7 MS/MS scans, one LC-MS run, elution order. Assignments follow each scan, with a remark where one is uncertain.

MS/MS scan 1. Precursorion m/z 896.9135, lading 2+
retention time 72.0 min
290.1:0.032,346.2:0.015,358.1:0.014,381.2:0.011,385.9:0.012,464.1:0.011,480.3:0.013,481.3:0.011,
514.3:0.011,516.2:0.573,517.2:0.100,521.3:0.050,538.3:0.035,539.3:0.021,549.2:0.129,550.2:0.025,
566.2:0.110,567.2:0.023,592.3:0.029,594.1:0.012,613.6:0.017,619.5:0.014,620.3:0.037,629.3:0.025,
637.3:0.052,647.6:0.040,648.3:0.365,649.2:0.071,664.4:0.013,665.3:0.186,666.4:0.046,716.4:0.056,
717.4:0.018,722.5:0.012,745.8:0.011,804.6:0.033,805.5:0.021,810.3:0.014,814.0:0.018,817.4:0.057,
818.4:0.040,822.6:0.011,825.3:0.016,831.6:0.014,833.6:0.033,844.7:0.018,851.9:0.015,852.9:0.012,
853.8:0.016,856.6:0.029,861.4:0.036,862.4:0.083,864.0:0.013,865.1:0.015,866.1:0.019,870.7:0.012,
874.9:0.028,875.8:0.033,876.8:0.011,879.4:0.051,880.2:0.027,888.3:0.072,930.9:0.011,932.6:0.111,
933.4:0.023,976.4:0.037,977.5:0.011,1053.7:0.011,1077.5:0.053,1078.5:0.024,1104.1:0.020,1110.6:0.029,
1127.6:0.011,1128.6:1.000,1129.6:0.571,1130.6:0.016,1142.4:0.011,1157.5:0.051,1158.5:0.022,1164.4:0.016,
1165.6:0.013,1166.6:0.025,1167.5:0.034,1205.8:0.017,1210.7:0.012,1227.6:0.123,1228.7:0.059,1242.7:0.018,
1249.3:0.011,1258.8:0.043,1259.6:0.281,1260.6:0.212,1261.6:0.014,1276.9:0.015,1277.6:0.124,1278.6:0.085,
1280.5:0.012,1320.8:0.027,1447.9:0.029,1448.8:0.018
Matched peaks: 290.1 is y(2) +DR, 516.2 is y(4) +PE, 629.3 is y(5) +I, 716.4 is y(6) +S, 817.4 is y(7) +T, 932.6 is y(8) +D, 1128.6 is y(10) +PV, 1227.6 is y(11) +V, 804.6 is y(14)++ +C(cam)GY, 566.2 is b(5), 665.3 is b(6) +V, 861.4 is b(8) +PV, 976.4 is b(9) +D, 1077.5 is b(10) +T, 1277.6 is b(12) +SI, 1110.6 is y(10)-H2O, 549.2 is b(5)-NH3, 648.3 is b(6)-NH3, 1259.6 is b(12)-H2O, 538.3 is a(5), 637.3 is a(6), 517.2 is y(4) isotope, 550.2 is b(5)-NH3 isotope, 567.2 is b(5) isotope, 649.2 is b(6)-NH3 isotope, 666.4 is b(6) isotope, 717.4 is y(6) isotope, 933.4 is y(8) isotope, 977.5 is b(9) isotope, 1078.5 is b(10) isotope, 1129.6 is y(10) isotope, 1228.7 is y(11) isotope, 1260.6 is b(12)-H2O isotope, 1278.6 is b(12) isotope
Likeliest peptide: (cam)-AGC(cam)GYVPVDTSIPEDR (prob. 0.65); alternatively anything else (prob. 0.35)
Observed mass: 1791.812 Da

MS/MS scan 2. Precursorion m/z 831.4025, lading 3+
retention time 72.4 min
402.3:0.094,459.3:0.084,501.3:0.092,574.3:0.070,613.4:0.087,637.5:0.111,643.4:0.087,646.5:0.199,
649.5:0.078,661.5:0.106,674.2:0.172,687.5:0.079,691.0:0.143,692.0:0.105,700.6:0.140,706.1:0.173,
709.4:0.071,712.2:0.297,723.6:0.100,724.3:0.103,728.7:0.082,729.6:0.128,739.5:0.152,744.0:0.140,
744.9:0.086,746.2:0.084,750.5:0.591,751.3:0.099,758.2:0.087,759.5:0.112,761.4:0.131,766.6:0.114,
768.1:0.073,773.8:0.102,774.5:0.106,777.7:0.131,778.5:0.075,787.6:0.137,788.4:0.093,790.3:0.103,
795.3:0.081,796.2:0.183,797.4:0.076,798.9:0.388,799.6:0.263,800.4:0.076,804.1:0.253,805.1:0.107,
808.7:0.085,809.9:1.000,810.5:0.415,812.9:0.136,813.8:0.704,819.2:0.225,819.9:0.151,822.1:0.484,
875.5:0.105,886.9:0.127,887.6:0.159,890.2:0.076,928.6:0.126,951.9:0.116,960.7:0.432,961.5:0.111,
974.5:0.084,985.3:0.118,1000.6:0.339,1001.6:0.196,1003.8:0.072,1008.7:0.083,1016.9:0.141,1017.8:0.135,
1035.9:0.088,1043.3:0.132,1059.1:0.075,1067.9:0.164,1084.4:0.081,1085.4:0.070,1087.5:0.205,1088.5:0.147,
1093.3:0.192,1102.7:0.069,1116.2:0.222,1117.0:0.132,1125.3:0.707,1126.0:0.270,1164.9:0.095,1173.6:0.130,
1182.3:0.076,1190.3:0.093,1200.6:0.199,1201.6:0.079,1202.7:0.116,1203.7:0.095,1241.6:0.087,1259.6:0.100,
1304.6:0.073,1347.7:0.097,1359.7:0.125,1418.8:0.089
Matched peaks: 649.5 is y(5), 887.6 is y(14)++, 960.7 is y(15)++ +M(ox), 1125.3 is y(18)++ +DTL, 1190.3 is y(19)++ +E, 459.3 is b(4), 1200.6 is b(10), 729.6 is b(12)++ +EQ, 1173.6 is b(19)++, 1059.1 is y(17)-H2O++, 759.5 is y(6)-H2O or y(12)-H2O++, 1201.6 is b(10) isotope
Likeliest peptide: LEDTLM(ox)THQDEQQ(deam)EKIELFK (prob. 0.40); alternatively LEDTLM(ox)THQDEQ(deam)QEKIELFK (prob. 0.20); alternatively LEDTLM(ox)THQ(deam)DEQQEKIELFK (prob. 0.20); alternatively LEDTLM(ox)THQDEQQEKIELFK isolated at M+1 (prob. 0.10)
Observed mass: 2491.186 Da

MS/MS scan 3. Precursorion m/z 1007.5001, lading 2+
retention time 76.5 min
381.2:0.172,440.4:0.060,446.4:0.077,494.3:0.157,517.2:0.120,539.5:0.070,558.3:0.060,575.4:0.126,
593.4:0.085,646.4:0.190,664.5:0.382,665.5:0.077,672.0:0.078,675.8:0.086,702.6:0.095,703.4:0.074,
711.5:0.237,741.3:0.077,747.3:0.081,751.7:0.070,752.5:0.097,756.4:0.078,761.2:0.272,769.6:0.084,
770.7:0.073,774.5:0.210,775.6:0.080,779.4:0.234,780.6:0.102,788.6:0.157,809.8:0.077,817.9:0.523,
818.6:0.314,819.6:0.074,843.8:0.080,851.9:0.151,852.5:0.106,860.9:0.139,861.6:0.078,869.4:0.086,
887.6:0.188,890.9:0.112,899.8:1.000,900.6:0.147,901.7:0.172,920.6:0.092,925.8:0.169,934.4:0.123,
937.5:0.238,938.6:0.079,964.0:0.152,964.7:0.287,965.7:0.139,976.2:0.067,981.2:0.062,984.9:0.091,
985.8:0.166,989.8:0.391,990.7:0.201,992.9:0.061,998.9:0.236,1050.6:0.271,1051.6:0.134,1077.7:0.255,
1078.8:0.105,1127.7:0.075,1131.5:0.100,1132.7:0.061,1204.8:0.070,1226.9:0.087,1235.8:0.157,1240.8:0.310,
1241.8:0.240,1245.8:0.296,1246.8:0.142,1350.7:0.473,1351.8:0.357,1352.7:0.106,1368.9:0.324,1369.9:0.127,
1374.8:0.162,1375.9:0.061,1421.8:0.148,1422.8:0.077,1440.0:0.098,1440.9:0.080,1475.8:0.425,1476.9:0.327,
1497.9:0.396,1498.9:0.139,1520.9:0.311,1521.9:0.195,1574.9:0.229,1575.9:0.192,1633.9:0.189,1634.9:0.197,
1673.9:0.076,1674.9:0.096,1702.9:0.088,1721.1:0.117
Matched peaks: 381.2 is y(3) +SFK, 494.3 is y(4) +L, 593.4 is y(5) +V, 664.5 is y(6) +A, 779.4 is y(7) +D, 964.7 is y(8) +K(cam), 1077.7 is y(9) +L, 539.5 is y(9)++, 1240.8 is y(10) +Y, 1368.9 is y(11) +Q, 1497.9 is y(12) +E, 899.8 is y(14)++ +YH, 517.2 is b(4), 646.4 is b(5) +E, 774.5 is b(6) +Q, 937.5 is b(7) +Y, 1050.6 is b(8) +L, 1235.8 is b(9) +K(cam), 1350.7 is b(10) +D, 1421.8 is b(11) +A, 1520.9 is b(12) +V, 1633.9 is b(13) +L, 756.4 is b(6)-H2O, 1702.9 is b(14)-H2O, 817.9 is y(13)++ or b(13)++, 998.9 is precursor-H2O++, 665.5 is y(6) isotope, 775.6 is b(6) isotope, 780.6 is y(7) isotope, 938.6 is b(7) isotope, 965.7 is y(8) isotope, 1051.6 is b(8) isotope, 1078.8 is y(9) isotope, 1241.8 is y(10) isotope, 1351.8 is b(10) isotope, 1369.9 is y(11) isotope, 1422.8 is b(11) isotope, 1498.9 is y(12) isotope, 1521.9 is b(12) isotope, 1634.9 is b(13) isotope
Likeliest peptide: SEYHEQYLK(cam)DAVLSFK (prob. 0.85); alternatively anything else (prob. 0.15)
Share of listed intensity explained: 53%; Bonds covered: 11 of 15; Observed mass: 2012.986 Da; Stretches of unproven order: S1-E2, Y3-H4, S14-K16

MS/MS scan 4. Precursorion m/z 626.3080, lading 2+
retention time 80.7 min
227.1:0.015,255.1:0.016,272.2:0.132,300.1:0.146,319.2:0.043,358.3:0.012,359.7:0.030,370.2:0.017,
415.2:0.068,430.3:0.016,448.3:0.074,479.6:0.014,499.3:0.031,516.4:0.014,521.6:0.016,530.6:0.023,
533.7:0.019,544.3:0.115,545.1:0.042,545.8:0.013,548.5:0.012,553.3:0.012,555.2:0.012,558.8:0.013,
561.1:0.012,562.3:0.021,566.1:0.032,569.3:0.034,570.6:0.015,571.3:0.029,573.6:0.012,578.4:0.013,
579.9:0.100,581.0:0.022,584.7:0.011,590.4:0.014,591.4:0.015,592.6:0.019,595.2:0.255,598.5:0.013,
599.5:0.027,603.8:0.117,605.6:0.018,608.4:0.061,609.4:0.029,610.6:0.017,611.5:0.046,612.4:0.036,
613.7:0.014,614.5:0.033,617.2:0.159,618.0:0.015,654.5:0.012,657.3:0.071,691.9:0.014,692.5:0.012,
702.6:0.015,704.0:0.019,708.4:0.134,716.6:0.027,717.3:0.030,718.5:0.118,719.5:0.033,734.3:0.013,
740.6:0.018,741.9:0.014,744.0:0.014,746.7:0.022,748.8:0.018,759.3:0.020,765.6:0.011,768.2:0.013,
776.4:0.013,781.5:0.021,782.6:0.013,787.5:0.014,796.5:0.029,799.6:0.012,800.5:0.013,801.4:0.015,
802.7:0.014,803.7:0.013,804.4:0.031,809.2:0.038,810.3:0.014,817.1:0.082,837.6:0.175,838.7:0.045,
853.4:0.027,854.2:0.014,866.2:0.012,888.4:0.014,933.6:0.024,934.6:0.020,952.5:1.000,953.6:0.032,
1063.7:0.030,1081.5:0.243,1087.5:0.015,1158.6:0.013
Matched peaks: 319.2 is y(3) +TAK, 448.3 is y(4) +E, 595.2 is y(5) +F, 708.4 is y(6) +L, 837.6 is y(7) +E, 952.5 is y(8) +D, 1081.5 is y(9) +E, 300.1 is b(2) +(cam)-IE, 415.2 is b(3) +D, 544.3 is b(4) +E, 657.3 is b(5) +L, 804.4 is b(6) +F, 933.6 is b(7) +E, 1063.7 is y(9)-H2O, 272.2 is a(2), 617.2 is precursor-H2O++, 838.7 is y(7) isotope, 953.6 is y(8) isotope
Likeliest peptide: (cam)-IEDELFETAK (prob. 0.65); alternatively anything else (prob. 0.35)
Observed mass: 1250.601 Da

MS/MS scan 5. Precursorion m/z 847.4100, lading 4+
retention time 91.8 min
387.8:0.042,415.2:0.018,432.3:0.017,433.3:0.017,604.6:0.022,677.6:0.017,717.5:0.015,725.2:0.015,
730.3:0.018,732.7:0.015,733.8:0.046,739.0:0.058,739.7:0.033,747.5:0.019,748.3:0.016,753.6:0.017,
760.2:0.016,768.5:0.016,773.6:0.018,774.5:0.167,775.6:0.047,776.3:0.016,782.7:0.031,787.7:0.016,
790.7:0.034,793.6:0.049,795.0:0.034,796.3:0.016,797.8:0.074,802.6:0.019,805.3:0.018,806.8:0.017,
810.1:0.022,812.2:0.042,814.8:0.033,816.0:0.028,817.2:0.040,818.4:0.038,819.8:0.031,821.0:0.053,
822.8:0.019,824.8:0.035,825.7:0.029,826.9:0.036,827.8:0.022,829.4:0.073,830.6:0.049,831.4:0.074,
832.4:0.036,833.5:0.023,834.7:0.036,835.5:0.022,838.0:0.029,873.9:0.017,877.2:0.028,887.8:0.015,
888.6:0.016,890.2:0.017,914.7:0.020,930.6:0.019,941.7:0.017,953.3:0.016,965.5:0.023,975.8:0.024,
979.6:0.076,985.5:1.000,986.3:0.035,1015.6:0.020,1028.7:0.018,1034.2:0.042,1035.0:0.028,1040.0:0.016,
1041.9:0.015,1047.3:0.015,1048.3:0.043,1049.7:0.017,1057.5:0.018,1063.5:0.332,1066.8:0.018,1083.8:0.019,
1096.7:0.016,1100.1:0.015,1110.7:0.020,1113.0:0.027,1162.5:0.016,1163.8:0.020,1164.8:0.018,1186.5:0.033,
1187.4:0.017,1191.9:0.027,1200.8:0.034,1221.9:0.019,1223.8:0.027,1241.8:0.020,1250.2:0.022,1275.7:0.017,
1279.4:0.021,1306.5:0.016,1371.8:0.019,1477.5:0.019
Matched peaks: 774.5 is y(7), 812.2 is y(14)++, 1279.4 is y(22)++, 985.5 is y(25)+++ +PNW, 1063.5 is y(27)+++ +SM(ox), 775.6 is y(7) isotope
Likeliest peptide: VVSM(ox)PNWNAFEQ(deam)QSEEYKESVIPSSVTKR (prob. 0.45); alternatively VVSM(ox)PNWNAFEQQ(deam)SEEYKESVIPSSVTKR (prob. 0.40); alternatively anything else (prob. 0.15)
Observed mass: 3385.611 Da

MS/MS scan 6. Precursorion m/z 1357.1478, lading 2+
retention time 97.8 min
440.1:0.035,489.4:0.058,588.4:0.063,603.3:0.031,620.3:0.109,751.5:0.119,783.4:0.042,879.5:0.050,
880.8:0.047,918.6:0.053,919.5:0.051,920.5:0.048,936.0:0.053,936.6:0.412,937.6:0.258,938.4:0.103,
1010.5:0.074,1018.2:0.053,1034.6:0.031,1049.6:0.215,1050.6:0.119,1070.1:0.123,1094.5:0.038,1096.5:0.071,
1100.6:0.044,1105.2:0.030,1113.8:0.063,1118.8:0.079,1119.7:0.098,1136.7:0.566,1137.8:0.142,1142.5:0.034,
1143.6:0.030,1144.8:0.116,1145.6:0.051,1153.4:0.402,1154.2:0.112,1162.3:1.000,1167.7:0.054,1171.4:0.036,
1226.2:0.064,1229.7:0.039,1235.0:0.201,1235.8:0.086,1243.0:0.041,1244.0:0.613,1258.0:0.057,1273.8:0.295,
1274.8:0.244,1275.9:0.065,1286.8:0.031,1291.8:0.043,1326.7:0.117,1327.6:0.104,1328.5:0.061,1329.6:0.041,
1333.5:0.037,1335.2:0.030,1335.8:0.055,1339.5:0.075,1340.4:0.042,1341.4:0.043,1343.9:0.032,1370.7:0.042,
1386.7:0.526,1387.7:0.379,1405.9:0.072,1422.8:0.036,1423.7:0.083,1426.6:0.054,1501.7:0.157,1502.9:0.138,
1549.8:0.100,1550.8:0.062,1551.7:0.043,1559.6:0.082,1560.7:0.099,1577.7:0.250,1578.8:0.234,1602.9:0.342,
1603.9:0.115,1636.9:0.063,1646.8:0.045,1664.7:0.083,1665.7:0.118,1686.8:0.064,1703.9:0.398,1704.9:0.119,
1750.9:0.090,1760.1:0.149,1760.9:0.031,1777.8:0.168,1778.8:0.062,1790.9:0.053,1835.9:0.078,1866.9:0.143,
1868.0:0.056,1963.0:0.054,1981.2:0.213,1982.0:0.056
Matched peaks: -
Likeliest peptide: none found
Observed mass: 2712.281 Da

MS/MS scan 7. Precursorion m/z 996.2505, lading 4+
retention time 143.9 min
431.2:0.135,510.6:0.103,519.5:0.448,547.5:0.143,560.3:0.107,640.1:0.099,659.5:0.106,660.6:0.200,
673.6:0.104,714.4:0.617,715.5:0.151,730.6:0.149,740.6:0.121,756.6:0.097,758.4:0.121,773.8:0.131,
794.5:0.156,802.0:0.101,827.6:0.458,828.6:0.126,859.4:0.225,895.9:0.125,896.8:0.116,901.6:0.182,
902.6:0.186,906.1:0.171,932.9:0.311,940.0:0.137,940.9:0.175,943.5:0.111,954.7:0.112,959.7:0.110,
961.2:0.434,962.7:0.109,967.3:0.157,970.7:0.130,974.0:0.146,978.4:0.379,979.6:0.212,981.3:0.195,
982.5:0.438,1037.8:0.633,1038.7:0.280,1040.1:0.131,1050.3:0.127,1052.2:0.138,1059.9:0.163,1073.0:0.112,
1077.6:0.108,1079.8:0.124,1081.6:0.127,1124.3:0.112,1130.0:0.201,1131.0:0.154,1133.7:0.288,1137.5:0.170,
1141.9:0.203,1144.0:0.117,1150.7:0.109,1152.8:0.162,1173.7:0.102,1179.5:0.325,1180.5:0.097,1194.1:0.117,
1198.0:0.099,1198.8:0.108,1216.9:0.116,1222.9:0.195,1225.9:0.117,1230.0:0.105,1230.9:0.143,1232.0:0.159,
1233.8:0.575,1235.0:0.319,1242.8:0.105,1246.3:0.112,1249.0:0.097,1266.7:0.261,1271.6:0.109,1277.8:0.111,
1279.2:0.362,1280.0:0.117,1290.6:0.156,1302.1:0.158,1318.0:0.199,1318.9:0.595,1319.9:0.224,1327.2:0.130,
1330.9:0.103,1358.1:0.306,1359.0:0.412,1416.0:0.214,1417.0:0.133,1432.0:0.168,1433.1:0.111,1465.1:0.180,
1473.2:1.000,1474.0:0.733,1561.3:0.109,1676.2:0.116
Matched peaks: 714.4 is y(6), 827.6 is y(7) +I, 1037.8 is y(9) +PL, 519.5 is y(9)++, 1266.7 is y(11) +ND, 1059.9 is y(18)++, 1198.0 is y(20)++ +EF, 1179.5 is y(30)+++, 1150.7 is b(10), 932.9 is b(16)++, 1302.1 is b(22)++, 1359.0 is b(23)++ +L, 1416.0 is b(24)++ +N, 1473.2 is b(25)++ +D, 982.5 is b(25)+++, 715.5 is y(6) isotope, 828.6 is y(7) isotope, 1038.7 is y(9) isotope
Likeliest peptide: LGFEN(deam)GEVFREPLVEFFYKNDALNDPLITDDHVK (prob. 0.60); alternatively LGFENGEVFREPLVEFFYKN(deam)DALNDPLITDDHVK (prob. 0.20); alternatively anything else (prob. 0.20)
Observed mass: 3980.973 Da

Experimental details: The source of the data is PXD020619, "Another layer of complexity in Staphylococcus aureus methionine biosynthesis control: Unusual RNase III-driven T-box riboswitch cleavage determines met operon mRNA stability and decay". Taxon: Staphylococcus aureus subsp. aureus str. Newman. The sample: strain: Newman; material: cells; medium: chemically defined medium without methionine; treatment: methionine addition after methionine deprivation; dose: 10 mM methionine; time: 60 min after methionine addition; method: Orbitrap Elite, label-free. The enzyme used for digestion was trypsin. Fragmentation technique: CID. The fragment scans are low resolution (about ±0.5 m/z).